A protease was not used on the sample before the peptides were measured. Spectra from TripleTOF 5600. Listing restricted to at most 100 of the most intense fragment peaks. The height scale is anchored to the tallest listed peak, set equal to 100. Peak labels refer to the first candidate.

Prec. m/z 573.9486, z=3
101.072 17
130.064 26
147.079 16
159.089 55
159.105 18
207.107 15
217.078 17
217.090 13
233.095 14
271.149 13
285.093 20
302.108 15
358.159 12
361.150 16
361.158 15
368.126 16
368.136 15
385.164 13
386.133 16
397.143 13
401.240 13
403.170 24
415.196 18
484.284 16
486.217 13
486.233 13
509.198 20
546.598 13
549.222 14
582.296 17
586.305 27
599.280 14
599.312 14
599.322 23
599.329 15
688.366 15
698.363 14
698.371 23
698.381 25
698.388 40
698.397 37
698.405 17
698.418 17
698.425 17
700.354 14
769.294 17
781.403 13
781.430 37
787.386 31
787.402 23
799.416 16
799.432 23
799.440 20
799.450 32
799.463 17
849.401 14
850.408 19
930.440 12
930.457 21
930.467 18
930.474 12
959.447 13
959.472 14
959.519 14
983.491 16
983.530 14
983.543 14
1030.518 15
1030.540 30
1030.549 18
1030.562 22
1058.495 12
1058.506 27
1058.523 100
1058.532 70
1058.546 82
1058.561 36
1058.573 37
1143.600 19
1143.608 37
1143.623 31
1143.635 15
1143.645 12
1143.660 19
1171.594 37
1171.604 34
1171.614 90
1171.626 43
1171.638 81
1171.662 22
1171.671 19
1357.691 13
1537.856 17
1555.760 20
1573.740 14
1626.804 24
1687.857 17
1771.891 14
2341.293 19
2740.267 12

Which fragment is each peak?
101.072 = Imm-Q; 147.079 = y2; 159.089 = Imm-W; 361.150 = internal-TMQ; 415.196 = internal-IWD; 484.284 = internal-DRLV; 486.233 = b4; 549.222 = y5; 582.296 = b5-NH3; 586.305 = b10^2; 599.312 = b5; 698.381 = b6; 781.430 = b7-H2O; 787.386 = b13^2; 799.432 = b7; 930.474 = b8; 1030.540 = a9; 1058.532 = b9; 1143.623 = a10; 1171.614 = b10; 1357.691 = b11; 1555.760 = b13-H2O; 1573.740 = b13; 1626.804 = b14-H2O

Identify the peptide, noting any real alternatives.
VDDRLVTMQIWDTAG
Est. probability: 0.99

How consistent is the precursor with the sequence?
Calculation gives m/z 573.9505, hence an error of -3.4 ppm.

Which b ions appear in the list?
b4, b5, b6, b7, b8, b9, b10, b11 and b13.

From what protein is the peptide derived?
Ras-related protein Rab-7a (RAB7A, P51149), residues 52 to 66.